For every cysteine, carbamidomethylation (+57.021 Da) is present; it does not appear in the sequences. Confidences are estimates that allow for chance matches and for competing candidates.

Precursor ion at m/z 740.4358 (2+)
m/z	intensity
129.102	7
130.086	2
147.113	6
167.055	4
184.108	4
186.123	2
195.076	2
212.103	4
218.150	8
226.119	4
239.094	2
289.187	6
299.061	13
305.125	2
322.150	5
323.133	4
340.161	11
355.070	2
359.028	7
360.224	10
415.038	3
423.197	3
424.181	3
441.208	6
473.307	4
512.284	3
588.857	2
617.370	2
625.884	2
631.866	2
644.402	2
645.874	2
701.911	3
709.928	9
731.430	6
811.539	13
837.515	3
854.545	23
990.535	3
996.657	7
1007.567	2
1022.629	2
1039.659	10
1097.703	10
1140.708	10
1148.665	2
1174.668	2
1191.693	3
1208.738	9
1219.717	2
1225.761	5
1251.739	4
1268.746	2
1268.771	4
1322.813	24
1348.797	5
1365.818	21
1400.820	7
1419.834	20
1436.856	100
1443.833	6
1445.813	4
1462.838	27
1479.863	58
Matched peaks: 147.113: y1 +K | 218.150: y2 +A | 289.187: y3 +A | 1251.739: y12 | 1191.693: b11 | 631.866: b12²⁺ +A | 129.102: y1-H2O | 130.086: y1-NH3 | 1174.668: b11-NH3 | 731.430: precursor-H2O²⁺ | 1479.863: precursor
Hits:
1) LDLLRQGAPINAAK (prob. 90%)
Mods: none
Chemical formula: C65H114N20O19
Calculated monoisotopic mass: 1478.8569 Da
Precursor error: +0.1 ppm
Matched intensity: 19%
Backbone bonds with an ion: 4 of 13
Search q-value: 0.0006

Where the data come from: The sample originates from Pseudomonas aeruginosa BWHPSA046. Conditions of this sample: strain: PAO1; material: total cell lysate; extract: streptavidin enrichment of desthiobiotin-clicked proteins. The digestion used trypsin. Acquired on Q Exactive Plus. These are deconvoluted peaks, so an ion of higher charge, the precursor included, can appear at its 1+ m/z.